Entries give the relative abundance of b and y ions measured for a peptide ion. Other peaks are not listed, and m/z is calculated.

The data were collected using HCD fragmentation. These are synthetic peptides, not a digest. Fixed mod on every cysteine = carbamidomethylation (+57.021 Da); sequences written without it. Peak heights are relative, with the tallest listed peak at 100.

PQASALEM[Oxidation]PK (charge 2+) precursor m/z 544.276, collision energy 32
147.1128=6 <y1>
226.1186=100 <b2>
244.1656=38 <y2>
297.1557=29 <b3>
384.1878=6 <b4>
391.2010=15 <y3>
455.2249=5 <b5>
495.7499=2 <y9^2>
520.2436=14 <y4>
568.3090=3 <b6>
633.3276=15 <y5>
697.3515=4 <b7>
704.3647=10 <y6>
791.3968=31 <y7>
862.4339=71 <y8>
990.4924=14 <y9>

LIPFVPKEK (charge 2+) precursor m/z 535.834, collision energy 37
147.1128=5 <y1>
227.1754=6 <b2>
276.1554=11 <y2>
404.2504=6 <y3>
422.7500=32 <y7^2>
501.3031=100 <y4>
600.3715=30 <y5>
747.4399=22 <y6>
844.4927=23 <y7>

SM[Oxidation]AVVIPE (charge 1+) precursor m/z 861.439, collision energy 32
235.0747=27 <b2>
245.1132=32 <y2>
306.1118=67 <b3>
358.1973=6 <y3>
405.1802=100 <b4>
504.2487=50 <b5>
617.3327=6 <b6>

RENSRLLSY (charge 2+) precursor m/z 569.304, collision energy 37
182.0812=59 <y1>
269.1132=84 <y2>
286.1510=16 <b2>
322.1672=80 <b5^2>
369.7109=4 <y6^2>
378.7092=22 <b6^2>
382.1973=2 <y3>
400.1939=19 <b3>
426.7323=12 <y7^2>
435.2512=32 <b7^2>
478.7672=44 <b8^2>
487.2259=21 <b4>
643.3270=2 <b5>
651.3824=6 <y5>
738.4145=16 <y6>
852.4574=100 <y7>
981.5000=52 <y8>

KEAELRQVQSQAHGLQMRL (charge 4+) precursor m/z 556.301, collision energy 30
132.1019=6 <y1>
427.7369=21 <y7^2>
428.2378=9 <b7^2>
463.2555=3 <y8^2>
502.5988=9 <b13^3>
521.6060=9 <b14^3>
541.8013=3 <b9^2>
547.3021=12 <y4>
559.3007=3 <b15^3>
571.3086=3 <b5>
585.3173=3 <b10^2>
588.9932=24 <y15^3>
632.0074=3 <y16^3>
649.3466=6 <b11^2>
655.6864=56 <y17^3>
660.3862=9 <y5>
684.3643=6 <y12^2>
684.8651=15 <b12^2>
698.7006=100 <y18^3>
717.4076=38 <y6>
854.4665=6 <y7>
855.4683=3 <b7>
925.5037=3 <y8>

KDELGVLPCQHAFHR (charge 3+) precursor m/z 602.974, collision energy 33
175.1190=54 <y1>
244.1292=17 <b2>
312.1779=11 <y2>
334.1748=10 <y5^2>
373.1718=10 <b3>
398.2041=1 <y6^2>
459.2463=24 <y3>
478.2194=12 <y7^2>
486.2558=10 <b4>
526.7458=100 <y8^2>
530.2834=38 <y4>
543.2773=7 <b5>
583.2878=27 <y9^2>
639.3190=1 <b11^2>
642.3457=20 <b6>
661.3328=23 <y11^2>
667.3423=32 <y5>
717.8748=7 <y12^2>
755.4298=19 <b7>
782.3961=4 <y13^2>
795.4009=14 <y6>
816.9012=1 <b14^2>
839.9095=6 <y14^2>
955.4315=13 <y7>
1052.4843=68 <y8>
1140.5718=2 <b10>
1165.5684=8 <y9>
1321.6582=2 <y11>

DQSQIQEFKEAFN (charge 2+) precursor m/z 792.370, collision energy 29
133.0608=65 <y1>
244.0928=100 <b2>
280.1292=42 <y2>
331.1248=24 <b3>
459.1834=31 <b4>
572.2675=24 <b5>
608.3038=34 <y5>
617.2910=13 <b10^2>
755.3723=29 <y6>
884.4149=24 <y7>
976.4371=12 <b8>
1012.4734=32 <y8>
1125.5575=31 <y9>
1233.5746=13 <b10>
1304.6117=26 <b11>
1340.6481=19 <y11>